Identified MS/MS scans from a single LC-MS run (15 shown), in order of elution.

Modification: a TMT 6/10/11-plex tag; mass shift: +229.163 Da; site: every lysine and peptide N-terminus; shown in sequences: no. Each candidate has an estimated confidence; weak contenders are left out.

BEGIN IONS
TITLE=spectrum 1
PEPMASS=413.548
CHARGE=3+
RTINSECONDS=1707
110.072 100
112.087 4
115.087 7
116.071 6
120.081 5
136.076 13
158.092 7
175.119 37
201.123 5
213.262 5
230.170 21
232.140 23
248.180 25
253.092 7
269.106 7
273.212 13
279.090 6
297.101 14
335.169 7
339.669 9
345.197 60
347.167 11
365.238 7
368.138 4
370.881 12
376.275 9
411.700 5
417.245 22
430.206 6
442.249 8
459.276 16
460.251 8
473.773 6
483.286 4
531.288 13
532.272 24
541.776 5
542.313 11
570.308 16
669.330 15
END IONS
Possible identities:
* DPQHDLER [99%]
Formula: C49[13C]4H84N15[15N]O18
Annotated peaks: Imm-H at 110.072; Imm-R-NH3 at 112.087; y1-NH3 at 158.092; y1 at 175.119; whole tag at 230.170; int(HD) at 253.092; y5++ at 335.169; b1 at 345.197; b5++ at 411.700; y3 at 417.245; b2 at 442.249; y4 at 532.272; a3 at 542.313; b3 at 570.308; y5 at 669.330

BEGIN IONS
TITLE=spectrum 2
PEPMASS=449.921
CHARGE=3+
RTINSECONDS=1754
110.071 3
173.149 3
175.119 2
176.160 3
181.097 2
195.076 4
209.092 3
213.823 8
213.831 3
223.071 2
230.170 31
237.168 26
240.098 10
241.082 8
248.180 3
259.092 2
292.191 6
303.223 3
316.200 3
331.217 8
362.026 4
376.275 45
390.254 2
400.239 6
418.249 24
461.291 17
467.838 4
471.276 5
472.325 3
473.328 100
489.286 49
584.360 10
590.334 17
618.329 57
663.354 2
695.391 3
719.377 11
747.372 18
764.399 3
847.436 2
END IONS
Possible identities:
* TSAEEQPK [99%]
Formula: C52[13C]8H100N12[15N]2O20
Protein's organism: Equus caballus
Annotated peaks: whole tag at 230.170; y2++ at 237.168; int(EE-H2O) at 241.082; int(EE) at 259.092; a1 at 303.223; b1 at 331.217; y1 at 376.275; a2 at 390.254; b2-H2O at 400.239; b2 at 418.249; a3 at 461.291; b3-H2O at 471.276; y2 at 473.328; b3 at 489.286; y3-NH3 at 584.360; a4 at 590.334; b4 at 618.329; a5 at 719.377; b5 at 747.372

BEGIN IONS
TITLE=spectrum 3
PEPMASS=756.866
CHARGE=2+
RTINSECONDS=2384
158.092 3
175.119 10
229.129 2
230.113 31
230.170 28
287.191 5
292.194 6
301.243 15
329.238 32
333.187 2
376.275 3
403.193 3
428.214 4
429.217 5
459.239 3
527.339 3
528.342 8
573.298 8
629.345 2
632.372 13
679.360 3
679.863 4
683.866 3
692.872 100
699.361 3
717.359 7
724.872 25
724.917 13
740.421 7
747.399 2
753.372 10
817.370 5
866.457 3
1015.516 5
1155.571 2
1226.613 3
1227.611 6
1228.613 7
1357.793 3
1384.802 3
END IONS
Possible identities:
* GM[Oxidation]GGAM[Oxidation]DLVSSAR [90%]
Formula: C57[13C]4H106N17[15N]O22S2
Annotated peaks: y1-NH3 at 158.092; y1 at 175.119; y2-NH3 at 229.129; whole tag at 230.170; b1 at 287.191; y3 at 333.187; y4-NH3 at 403.193; y6 at 632.372; p-CH4SO++ at 724.872; y7 at 747.399; b7-CH4SO at 817.370; y11-CH4SO at 1015.516

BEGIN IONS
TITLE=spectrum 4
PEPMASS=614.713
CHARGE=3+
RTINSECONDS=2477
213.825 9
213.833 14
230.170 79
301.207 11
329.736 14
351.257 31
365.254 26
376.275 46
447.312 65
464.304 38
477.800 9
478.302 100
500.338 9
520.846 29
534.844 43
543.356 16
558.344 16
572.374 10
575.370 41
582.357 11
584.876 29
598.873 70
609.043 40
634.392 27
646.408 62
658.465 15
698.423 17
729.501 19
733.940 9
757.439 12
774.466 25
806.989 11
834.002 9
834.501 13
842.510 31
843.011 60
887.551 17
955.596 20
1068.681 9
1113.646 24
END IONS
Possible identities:
* AKAPELQAQAK [99%]
Formula: C74[13C]12H147N18[15N]3O22
Protein's organism: Equus caballus
Annotated peaks: whole tag at 230.170; b1 at 301.207; b2++ at 329.736; b3++ at 365.254; y1 at 376.275; y2 at 447.312; b5++ at 478.302; b6++ at 534.844; y3-NH3 at 558.344; y3 at 575.370; b7++ at 598.873; p-NH3+++ at 609.043; b8++ at 634.392; y4 at 646.408; b2 at 658.465; b9++ at 698.423; b3 at 729.501; b10++ at 733.940; y5-NH3 at 757.439; y5 at 774.466; y6 at 887.551; b5 at 955.596; b6 at 1068.681; y8 at 1113.646

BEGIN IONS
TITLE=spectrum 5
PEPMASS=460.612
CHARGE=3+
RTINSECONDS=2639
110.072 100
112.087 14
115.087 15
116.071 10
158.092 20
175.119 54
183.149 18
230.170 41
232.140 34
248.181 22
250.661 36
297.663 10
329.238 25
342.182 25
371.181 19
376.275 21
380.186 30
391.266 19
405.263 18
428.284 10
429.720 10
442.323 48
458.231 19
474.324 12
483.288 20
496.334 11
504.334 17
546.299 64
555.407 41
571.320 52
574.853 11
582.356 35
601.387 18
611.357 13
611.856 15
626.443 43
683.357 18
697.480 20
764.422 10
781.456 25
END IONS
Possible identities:
* GGRVPLPIEGR [95%]
Formula: C58[13C]4H107N18[15N]O16
Protein's organism: Equus caballus
Annotated peaks: Imm-R-NH3 at 112.087; y1-NH3 at 158.092; y1 at 175.119; whole tag at 230.170; y2 at 232.140; b3++ at 250.661; b6++ at 405.263; b3-NH3 at 483.288; y5 at 571.320; b9++ at 574.853; b4-NH3 at 582.356; y7 at 781.456
Apparently also in the isolation window: VLIAAHGNSLR, charge 3, m/z 460.61; its peaks: b2 at 442.323; y5 at 546.299; b3 at 555.407; b4 at 626.443; y6 at 683.357; b5 at 697.480

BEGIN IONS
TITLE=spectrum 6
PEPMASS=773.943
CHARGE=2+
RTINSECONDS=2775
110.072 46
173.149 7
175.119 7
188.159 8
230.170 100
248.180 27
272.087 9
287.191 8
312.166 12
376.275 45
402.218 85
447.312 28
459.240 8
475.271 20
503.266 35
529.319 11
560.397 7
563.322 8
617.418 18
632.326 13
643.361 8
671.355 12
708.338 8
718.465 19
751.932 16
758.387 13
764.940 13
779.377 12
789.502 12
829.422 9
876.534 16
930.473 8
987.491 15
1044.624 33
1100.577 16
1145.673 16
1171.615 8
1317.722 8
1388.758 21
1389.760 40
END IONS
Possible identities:
* GDTPASATGLAK [99%]
Formula: C61[13C]8H117N15[15N]2O22
Protein's organism: Equus caballus
Annotated peaks: whole tag at 230.170; b1 at 287.191; y1 at 376.275; b2 at 402.218; y2 at 447.312; a3 at 475.271; b3 at 503.266; y3 at 560.397; y4 at 617.418; a5 at 643.361; b5 at 671.355; y5 at 718.465; b6 at 758.387; p-H2O++ at 764.940; y6 at 789.502; b7 at 829.422; y7 at 876.534; b8 at 930.473; b9 at 987.491; y9 at 1044.624; b10 at 1100.577; y10 at 1145.673; b11 at 1171.615

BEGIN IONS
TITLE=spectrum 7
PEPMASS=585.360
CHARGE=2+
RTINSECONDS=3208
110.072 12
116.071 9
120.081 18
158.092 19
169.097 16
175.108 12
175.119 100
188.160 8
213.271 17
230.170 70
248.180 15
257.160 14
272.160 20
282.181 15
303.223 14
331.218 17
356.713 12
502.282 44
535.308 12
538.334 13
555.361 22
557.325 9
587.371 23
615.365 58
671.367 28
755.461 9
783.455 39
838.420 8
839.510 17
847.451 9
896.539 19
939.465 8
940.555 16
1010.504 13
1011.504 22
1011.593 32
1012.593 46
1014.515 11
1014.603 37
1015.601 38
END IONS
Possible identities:
* TGNIPALVR [99%]
Formula: C49[13C]4H93N14[15N]O14
Annotated peaks: y1-NH3 at 158.092; int(PA) at 169.097; y1 at 175.119; whole tag at 230.170; y2-NH3 at 257.160; int(IPA) at 282.181; a1 at 303.223; b1 at 331.218; b3 at 502.282; y5-NH3 at 538.334; y5 at 555.361; a4 at 587.371; b4 at 615.365; a6 at 755.461; b6 at 783.455; y8 at 839.510; b7 at 896.539

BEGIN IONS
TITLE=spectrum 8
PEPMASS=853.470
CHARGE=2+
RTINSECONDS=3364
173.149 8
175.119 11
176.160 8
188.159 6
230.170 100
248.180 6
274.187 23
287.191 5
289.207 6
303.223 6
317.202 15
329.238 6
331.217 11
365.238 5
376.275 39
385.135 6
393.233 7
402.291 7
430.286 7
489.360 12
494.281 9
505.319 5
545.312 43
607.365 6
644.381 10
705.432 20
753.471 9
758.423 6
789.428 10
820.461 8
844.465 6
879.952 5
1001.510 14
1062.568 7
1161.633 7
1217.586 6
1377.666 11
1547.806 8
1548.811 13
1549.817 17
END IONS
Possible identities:
* SLDVNQDSELK [99%]
Formula: C67[13C]8H126N16[15N]2O26
Annotated peaks: whole tag at 230.170; a1 at 289.207; b1 at 317.202; y1 at 376.275; a2 at 402.291; b2 at 430.286; y2 at 489.360; b3 at 545.312; b4 at 644.381; y4 at 705.432; b5 at 758.423; y5 at 820.461; p-H2O++ at 844.465; b7 at 1001.510; y7 at 1062.568; y8 at 1161.633; b9 at 1217.586

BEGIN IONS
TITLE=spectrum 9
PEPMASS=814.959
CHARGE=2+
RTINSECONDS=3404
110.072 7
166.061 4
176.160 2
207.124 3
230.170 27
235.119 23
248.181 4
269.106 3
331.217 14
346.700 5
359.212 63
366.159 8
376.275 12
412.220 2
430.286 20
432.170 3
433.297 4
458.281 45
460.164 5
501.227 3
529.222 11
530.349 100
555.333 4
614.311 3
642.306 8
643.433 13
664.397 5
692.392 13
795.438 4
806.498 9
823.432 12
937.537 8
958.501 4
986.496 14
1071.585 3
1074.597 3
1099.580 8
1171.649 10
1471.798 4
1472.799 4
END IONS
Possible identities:
* EVPHMYIPGK [99%]
Formula: C70[13C]8H123N15[15N]2O18S
Protein's organism: Equus caballus
Annotated peaks: Imm-H at 110.072; int(PH-CO) at 207.124; whole tag at 230.170; int(PH) at 235.119; int(HM) at 269.106; a1 at 331.217; b1 at 359.212; int(PHM) at 366.159; y1 at 376.275; b5++ at 412.220; a2 at 430.286; int(HMY) at 432.170; y2 at 433.297; b2 at 458.281; int(PHMY) at 529.222; y3 at 530.349; b3 at 555.333; int(PHMYI) at 642.306; y4 at 643.433; a4 at 664.397; b4 at 692.392; a5 at 795.438; y5 at 806.498; b5 at 823.432; y6 at 937.537; a6 at 958.501; b6 at 986.496; a7 at 1071.585; y7 at 1074.597; b7 at 1099.580; y8 at 1171.649

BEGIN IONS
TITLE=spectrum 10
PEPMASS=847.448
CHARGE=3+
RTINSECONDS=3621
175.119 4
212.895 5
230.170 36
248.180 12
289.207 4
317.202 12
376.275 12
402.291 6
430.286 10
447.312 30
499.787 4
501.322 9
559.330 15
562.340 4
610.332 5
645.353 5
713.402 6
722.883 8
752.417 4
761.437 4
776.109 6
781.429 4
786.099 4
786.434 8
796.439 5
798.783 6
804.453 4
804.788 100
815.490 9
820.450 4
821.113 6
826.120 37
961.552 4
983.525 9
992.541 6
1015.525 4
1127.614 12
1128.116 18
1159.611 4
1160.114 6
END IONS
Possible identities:
* SLAM[Oxidation]EM[Oxidation]ILTGDRISAQDAK [99%]
Formula: C101[13C]8H188N26[15N]2O36S2
Protein's organism: Equus caballus
Annotated peaks: whole tag at 230.170; a1 at 289.207; b1 at 317.202; y1 at 376.275; a2 at 402.291; b2 at 430.286; y2 at 447.312; b3 at 501.322; y8++ at 559.330; y3 at 562.340; y10++ at 645.353; b5-CH4SO at 713.402; y12++ at 752.417; y5 at 761.437; p-CH4SO+++ at 826.120; y7 at 961.552

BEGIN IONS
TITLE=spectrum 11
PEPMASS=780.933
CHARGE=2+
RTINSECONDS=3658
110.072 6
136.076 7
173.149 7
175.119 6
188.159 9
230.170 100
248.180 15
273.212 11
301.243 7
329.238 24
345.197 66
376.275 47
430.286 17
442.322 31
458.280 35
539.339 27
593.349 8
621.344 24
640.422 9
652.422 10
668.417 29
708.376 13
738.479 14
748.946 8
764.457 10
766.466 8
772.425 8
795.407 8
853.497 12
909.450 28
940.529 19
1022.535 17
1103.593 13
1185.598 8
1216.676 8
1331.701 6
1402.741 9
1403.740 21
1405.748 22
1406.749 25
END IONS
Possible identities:
* DLYSSNLYK [99%]
Formula: C66[13C]8H115N13[15N]2O21
Protein's organism: Equus caballus
Annotated peaks: Imm-Y at 136.076; whole tag at 230.170; b1 at 345.197; y1 at 376.275; a2 at 430.286; b2 at 458.280; y2 at 539.339; a3 at 593.349; b3 at 621.344; y3 at 652.422; b4 at 708.376; y4 at 766.466; p-NH3++ at 772.425; b5 at 795.407; y5 at 853.497; b6 at 909.450; y6 at 940.529; b7 at 1022.535; y7 at 1103.593; b8 at 1185.598; y8 at 1216.676

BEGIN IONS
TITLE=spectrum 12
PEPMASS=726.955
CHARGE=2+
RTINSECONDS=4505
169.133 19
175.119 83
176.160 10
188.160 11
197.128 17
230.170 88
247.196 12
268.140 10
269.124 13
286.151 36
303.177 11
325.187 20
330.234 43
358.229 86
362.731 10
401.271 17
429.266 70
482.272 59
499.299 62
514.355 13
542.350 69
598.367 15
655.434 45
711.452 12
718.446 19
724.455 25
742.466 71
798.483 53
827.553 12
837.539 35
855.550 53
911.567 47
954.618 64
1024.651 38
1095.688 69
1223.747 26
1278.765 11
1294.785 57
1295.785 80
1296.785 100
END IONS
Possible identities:
* QALLSLVPVQR [99%]
Formula: C63[13C]4H118N17[15N]O17
Protein's organism: Equus caballus
Annotated peaks: int(VP-CO) at 169.133; y1 at 175.119; int(VP) at 197.128; whole tag at 230.170; y2-NH3 at 286.151; y2 at 303.177; int(PVQ) at 325.187; a1 at 330.234; b1 at 358.229; a2 at 401.271; b2 at 429.266; y4-NH3 at 482.272; y4 at 499.299; a3 at 514.355; b3 at 542.350; y5 at 598.367; b4 at 655.434; y6 at 711.452; p-NH3++ at 718.446; b5-H2O at 724.455; b5 at 742.466; y7 at 798.483; a6 at 827.553; b6-H2O at 837.539; b6 at 855.550; y8 at 911.567; b7 at 954.618; y9 at 1024.651; y10 at 1095.688

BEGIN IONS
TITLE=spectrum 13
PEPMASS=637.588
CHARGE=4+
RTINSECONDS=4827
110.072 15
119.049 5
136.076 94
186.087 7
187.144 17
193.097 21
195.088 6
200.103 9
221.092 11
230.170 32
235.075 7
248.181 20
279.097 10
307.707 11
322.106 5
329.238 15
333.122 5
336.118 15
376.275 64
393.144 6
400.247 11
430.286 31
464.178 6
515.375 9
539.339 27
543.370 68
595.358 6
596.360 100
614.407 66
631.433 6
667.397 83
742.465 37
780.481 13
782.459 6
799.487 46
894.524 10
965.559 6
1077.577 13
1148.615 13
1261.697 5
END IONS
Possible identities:
* VTIAQGYDALSSM[Oxidation]ANIAGYK [99%]
Formula: C107[13C]8H185N25[15N]2O35S
Protein's organism: Equus caballus
Annotated peaks: Imm-Y at 136.076; int(QG) at 186.087; int(GY-CO) at 193.097; int(AQ) at 200.103; int(GY) at 221.092; whole tag at 230.170; int(SM[Oxidation]) at 235.075; int(YD) at 279.097; int(SSM[Oxidation]) at 322.106; b1 at 329.238; int(M[Oxidation]AN) at 333.122; int(GYD) at 336.118; y1 at 376.275; int(SSM[Oxidation]A) at 393.144; b2 at 430.286; int(QGYD) at 464.178; a3 at 515.375; y2 at 539.339; b3 at 543.370; y3 at 596.360; b4 at 614.407; y4 at 667.397; b5 at 742.465; y5 at 780.481; b6-NH3 at 782.459; b6 at 799.487; y6 at 894.524; y7 at 965.559; b8 at 1077.577; b9 at 1148.615; b10 at 1261.697

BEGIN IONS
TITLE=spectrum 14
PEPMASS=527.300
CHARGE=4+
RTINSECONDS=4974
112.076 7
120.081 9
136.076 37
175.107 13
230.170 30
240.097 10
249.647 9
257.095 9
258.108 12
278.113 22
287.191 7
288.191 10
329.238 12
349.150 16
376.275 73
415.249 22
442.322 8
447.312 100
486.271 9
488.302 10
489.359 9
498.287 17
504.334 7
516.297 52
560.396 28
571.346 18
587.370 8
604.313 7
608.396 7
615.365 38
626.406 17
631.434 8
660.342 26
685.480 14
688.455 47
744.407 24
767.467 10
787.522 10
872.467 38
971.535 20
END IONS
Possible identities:
* GQTVEQVYNAVGALAK [99%]
Formula: C88[13C]8H158N22[15N]2O28
Protein's organism: Equus caballus
Annotated peaks: Imm-Y at 136.076; whole tag at 230.170; int(EQ-H2O) at 240.097; int(EQ) at 258.108; int(YN) at 278.113; b1 at 287.191; int(YNA) at 349.150; y1 at 376.275; b2 at 415.249; y2 at 447.312; a3 at 488.302; b3-H2O at 498.287; b3 at 516.297; y3 at 560.396; a4 at 587.370; b4 at 615.365; y4 at 631.434; y5 at 688.455; b5 at 744.407; y6 at 787.522; b6 at 872.467; b7 at 971.535

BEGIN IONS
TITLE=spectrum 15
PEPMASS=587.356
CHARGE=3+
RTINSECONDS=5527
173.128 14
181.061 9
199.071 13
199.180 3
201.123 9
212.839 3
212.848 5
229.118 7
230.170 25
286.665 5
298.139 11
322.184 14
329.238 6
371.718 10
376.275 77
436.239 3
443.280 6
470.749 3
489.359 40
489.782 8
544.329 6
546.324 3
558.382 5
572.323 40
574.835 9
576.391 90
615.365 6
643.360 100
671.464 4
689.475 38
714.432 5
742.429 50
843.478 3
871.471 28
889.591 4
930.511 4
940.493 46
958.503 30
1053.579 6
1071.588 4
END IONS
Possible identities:
* VNEAVESLLSLK [99%]
Formula: C73[13C]8H140N16[15N]2O24
Annotated peaks: int(SL-CO) at 173.128; int(SL) at 201.123; int(VE) at 229.118; whole tag at 230.170; b1 at 329.238; y1 at 376.275; b2 at 443.280; y2 at 489.359; a3 at 544.329; y3-H2O at 558.382; b3 at 572.323; y3 at 576.391; a4 at 615.365; b4 at 643.360; y4-H2O at 671.464; y4 at 689.475; a5 at 714.432; b5 at 742.429; a6 at 843.478; b6 at 871.471; y6 at 889.591; a7 at 930.511; b7-H2O at 940.493; b7 at 958.503; b8-H2O at 1053.579; b8 at 1071.588

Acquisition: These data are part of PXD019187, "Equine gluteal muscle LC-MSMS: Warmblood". The specimen is from Equus caballus. The study asks which molecular changes drive myofibrillar myopathy (MFM) in Warmblood horses. Gluteus medius biopsies from 5 MFM and 4 control Warmblood horses were profiled by TMT10 quantitative proteomics alongside a separate mRNA-seq dataset. Snap-frozen gluteal muscle in RIPA buffer; FASP trypsin digest; C18 desalting; TMT10 labelling, pooled; OFFGEL fractionation into 12 fractions; EASY-nLC 1200 C18 nano-LC; Q Exactive HF-X, top 20 HCD. Sample details: strain: Warmblood; material: gluteus medius muscle; mixed groups: myofibrillar myopathy and control horses in one TMT10 set; extract: RIPA buffer protein extract, tryptic peptides. Protease: trypsin.